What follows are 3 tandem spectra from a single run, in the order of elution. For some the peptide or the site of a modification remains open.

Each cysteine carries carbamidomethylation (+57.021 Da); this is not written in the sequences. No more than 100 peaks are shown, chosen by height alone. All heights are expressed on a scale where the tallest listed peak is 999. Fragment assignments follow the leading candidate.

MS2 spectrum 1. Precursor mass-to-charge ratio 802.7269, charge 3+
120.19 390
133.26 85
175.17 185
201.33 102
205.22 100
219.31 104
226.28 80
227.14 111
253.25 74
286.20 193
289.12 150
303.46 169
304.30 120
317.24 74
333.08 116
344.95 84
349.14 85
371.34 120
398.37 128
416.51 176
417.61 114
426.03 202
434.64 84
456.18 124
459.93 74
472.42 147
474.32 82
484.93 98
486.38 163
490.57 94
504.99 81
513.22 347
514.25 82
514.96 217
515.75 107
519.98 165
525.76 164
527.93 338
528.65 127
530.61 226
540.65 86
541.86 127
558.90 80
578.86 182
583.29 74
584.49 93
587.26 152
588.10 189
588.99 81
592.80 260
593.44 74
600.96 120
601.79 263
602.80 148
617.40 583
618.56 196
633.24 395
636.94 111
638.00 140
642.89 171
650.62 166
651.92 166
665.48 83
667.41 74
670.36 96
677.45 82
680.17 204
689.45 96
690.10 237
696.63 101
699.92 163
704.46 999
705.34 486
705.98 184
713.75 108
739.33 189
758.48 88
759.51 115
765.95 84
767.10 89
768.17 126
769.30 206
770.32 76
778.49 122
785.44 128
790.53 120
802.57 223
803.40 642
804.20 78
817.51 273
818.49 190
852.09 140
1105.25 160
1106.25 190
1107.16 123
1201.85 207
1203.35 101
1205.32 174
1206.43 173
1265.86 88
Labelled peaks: 120.19: immonium F | 175.17: y1 | 286.20: y2-NH3 | 398.37: b3 or y3-H2O | 416.51: y3 | 513.22: b4 | 514.25: b4 isotope | 527.93: b10 2+ | 617.40: y5 | 618.56: y5 isotope | 667.41: y12-H2O 2+ | 704.46: y6 | 705.34: y6 isotope | 759.51: b14 2+ | 817.51: y7
Proposed sequence: FLHDPSATQGFVGCALSSNIQR as its M+1 isotope [likely]
Observed mass: 2405.159 Da (M+1 peak)

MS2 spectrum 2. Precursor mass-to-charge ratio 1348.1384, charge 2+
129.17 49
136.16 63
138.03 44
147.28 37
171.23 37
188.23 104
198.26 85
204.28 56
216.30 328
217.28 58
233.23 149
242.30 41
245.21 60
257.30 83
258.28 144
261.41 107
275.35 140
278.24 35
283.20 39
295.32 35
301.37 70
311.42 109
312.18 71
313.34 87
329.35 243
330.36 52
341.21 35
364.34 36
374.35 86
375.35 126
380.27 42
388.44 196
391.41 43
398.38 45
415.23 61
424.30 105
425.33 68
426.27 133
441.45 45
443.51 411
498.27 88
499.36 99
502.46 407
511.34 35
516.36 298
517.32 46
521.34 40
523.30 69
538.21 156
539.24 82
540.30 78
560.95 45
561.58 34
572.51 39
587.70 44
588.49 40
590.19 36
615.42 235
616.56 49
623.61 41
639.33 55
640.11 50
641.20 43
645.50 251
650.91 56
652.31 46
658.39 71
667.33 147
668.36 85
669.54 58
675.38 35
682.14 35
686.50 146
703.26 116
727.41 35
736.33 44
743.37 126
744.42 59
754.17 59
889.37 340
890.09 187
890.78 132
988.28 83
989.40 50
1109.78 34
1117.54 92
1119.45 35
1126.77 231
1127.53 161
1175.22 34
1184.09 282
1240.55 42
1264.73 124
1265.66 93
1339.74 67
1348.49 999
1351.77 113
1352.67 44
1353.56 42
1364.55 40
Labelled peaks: 129.17: y1-H2O | 136.16: immonium Y | 147.28: y1 | 188.23: a2 | 198.26: b2-H2O | 216.30: b2 | 257.30: y2-H2O | 275.35: y2 | 301.37: a3 | 311.42: b3-H2O | 329.35: b3 | 388.44: y3 | 426.27: b4-NH3 | 443.51: b4 | 516.36: y4 | 517.32: y4 isotope | 523.30: b5-NH3 | 645.50: y5 | 686.50: b6-NH3 | 889.37: y7 | 1184.09: y19 2+ | 1264.73: y10 | 1265.66: y10 isotope | 1351.77: y11 | 1352.67: y11 isotope
Proposed sequence: NTLNPYYN[+0.9840]ESFSFEVPFEQIQK [toss-up]; NTLNPYYNESFSFEVPFEQIQK as its M+1 isotope [long shot]
The 1 Da shift has two readings: isotope or deamidation.
Observed mass: 2694.262 Da

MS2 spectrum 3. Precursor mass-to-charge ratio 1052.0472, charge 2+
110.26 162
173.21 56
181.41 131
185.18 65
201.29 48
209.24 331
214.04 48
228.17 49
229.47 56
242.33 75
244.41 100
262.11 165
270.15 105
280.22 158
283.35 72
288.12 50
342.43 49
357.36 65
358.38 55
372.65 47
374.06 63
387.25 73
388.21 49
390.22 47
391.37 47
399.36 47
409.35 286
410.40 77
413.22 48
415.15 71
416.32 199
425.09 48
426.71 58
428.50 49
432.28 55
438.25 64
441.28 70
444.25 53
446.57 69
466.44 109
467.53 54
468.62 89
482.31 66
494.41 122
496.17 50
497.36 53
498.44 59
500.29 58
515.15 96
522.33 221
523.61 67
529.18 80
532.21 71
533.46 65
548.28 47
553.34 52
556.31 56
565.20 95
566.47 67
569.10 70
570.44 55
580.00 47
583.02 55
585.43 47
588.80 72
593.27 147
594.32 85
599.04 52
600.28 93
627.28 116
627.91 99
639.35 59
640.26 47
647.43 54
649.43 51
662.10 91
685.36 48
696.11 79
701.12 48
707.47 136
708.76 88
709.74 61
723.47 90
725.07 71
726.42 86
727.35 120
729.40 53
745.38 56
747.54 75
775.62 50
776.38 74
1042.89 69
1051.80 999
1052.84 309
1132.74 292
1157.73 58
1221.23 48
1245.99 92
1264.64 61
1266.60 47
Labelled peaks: 209.24: b2 | 280.22: b3 | 409.35: y3 | 410.40: y3 isotope | 466.44: y4 | 494.41: a5 | 522.33: b5 | 593.27: b6 | 707.47: b7 | 723.47: y7 | 1042.89: precursor-H2O 2+
Proposed sequence: HAAEIANMSLDILSAVGSFR as its M+1 isotope [likely]; SSLQVTELLPMEIESGLEK [long shot]
More than one sequence is compatible with the scan.
Observed mass: 2102.080 Da (M+1 peak)

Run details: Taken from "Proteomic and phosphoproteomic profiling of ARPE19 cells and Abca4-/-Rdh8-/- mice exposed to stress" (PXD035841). The study's record names Homo sapiens and Mus musculus. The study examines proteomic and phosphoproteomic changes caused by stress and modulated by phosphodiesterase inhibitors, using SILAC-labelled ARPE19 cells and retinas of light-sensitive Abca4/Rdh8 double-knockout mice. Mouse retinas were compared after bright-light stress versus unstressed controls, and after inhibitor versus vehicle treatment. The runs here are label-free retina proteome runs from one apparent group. Sample conditions: genotype: Abca4-/-Rdh8-/- double knockout; material: retina. Proteins were proteolysed with trypsin. For these measurements the instrument was Orbitrap Fusion Lumos and fragmentation was done by HCD. The fragment scans are low resolution (about ±0.5 m/z).